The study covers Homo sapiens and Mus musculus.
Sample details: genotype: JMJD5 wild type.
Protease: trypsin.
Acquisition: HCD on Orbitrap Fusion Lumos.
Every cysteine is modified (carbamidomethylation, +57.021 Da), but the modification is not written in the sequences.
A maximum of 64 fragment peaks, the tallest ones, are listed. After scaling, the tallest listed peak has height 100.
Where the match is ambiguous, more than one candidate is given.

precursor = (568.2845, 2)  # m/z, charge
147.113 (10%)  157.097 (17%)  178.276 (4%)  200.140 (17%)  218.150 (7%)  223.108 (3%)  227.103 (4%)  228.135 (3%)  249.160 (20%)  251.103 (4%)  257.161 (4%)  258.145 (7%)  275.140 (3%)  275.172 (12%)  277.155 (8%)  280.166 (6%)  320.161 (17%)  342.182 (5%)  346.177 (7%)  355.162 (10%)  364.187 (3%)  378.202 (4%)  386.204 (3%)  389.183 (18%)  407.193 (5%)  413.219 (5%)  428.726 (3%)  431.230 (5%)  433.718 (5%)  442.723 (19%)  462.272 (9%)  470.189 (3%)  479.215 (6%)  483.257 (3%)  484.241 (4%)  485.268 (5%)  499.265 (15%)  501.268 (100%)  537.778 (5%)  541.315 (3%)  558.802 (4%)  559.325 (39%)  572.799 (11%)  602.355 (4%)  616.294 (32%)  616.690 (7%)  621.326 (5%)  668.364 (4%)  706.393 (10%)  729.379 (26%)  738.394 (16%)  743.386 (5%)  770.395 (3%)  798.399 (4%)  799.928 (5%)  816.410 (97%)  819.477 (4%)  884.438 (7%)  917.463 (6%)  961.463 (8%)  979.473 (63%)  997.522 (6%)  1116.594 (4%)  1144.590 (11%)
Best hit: [Carbamyl]-LYSLDPEQK
Confidence in the match: 85%
Not ruled out: none
Monoisotopic mass: 1134.5557 Da; Explained intensity: 61%; Bond coverage: 7 of 8; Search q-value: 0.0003; Precursor neutral mass: 1134.554 Da; Residues the ladder does not order: P6-E7
Peak assignments:
* 147.11 = y1+
* 157.10 = b1+
* 223.11 = internal-YS-CO
* 227.10 = internal-PE
* 251.10 = internal-YS
* 257.16 = y2-H2O+
* 258.15 = y2-NH3+
* 275.17 = y2+
* 320.16 = b2+
* 346.18 = internal-YSL-H2O
* 355.16 = internal-PEQ
* 364.19 = internal-YSL
* 386.20 = y3-H2O+
* 389.18 = b3-H2O+
* 407.19 = b3+
* 470.19 = internal-DPEQ
* 479.22 = internal-YSLD
* 483.26 = y4-H2O+
* 484.24 = y4-NH3+
* 501.27 = y4+
* 616.29 = y5+
* 729.38 = y6+
* 798.40 = y7-H2O+
* 816.41 = y7+
* 961.46 = y8-H2O+
* 979.47 = y8+